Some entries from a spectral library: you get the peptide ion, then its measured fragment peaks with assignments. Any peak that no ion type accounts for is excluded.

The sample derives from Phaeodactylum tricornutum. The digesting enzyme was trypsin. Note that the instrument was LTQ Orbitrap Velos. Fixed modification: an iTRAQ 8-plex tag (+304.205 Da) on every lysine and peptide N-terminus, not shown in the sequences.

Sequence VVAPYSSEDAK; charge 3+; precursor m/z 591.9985
102.055 79 imm. E
136.075 96 imm. Y
175.071 35 int. SS
189.086 56 int. SE-CO
199.069 24 int. SE-H2O
217.080 46 int. SE
233.127 214 int. PY-CO
261.122 98 int. PY
305.209 120 tag ion
348.154 112 int. PYS
376.282 55 a(1)
404.276 385 b(1)
451.313 430 y(1)
503.344 490 b(2)
522.350 327 y(2)
546.385 41 a(3)
574.381 999 b(3)
619.371 32 y(3)-H2O
637.376 288 y(3)
679.252 54 int. PYSSED
748.411 40 y(4)-H2O
766.420 77 y(4)
806.498 41 a(5)
834.497 113 b(5)
853.452 98 y(5)
903.526 32 b(6)-H2O
940.481 111 y(6)
990.553 46 b(7)-H2O
Confidence: secure, 99%

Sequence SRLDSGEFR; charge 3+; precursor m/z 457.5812
112.087 149 imm. R-NH3
158.092 286 y(1)-NH3
175.119 999 y(1)
305.209 208 tag ion
322.186 474 y(2)
388.730 405 b(4)^2+
460.760 228 b(6)^2+
508.247 131 y(4)
525.277 314 b(7)^2+
531.321 134 b(2)-NH3
595.281 487 y(5)
710.307 142 y(6)
Confidence: secure, 99%

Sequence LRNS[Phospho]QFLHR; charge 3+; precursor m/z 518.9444
110.071 205 imm. H
112.087 32 imm. R-NH3
158.093 43 y(1)-NH3
175.118 311 y(1)
287.699 59 b(2)^2+
295.149 19 y(2)-NH3
312.178 33 y(2)
344.719 50 b(3)^2+
379.231 127 b(4)-H3PO4^2+
418.295 61 b(1)
425.261 46 y(3)
443.260 69 b(5)-H3PO4^2+
486.284 999 p-H3PO4^3+
513.267 23 p-NH3^3+
516.795 86 b(6)-H3PO4^2+
572.330 39 y(4)
573.335 67 b(7)-H3PO4^2+
641.876 24 b(8)-H3PO4^2+
700.384 46 y(5)
769.414 27 y(6)-H3PO4
770.423 27 y(6)-H3PO4 13C
Confidence: secure, 99%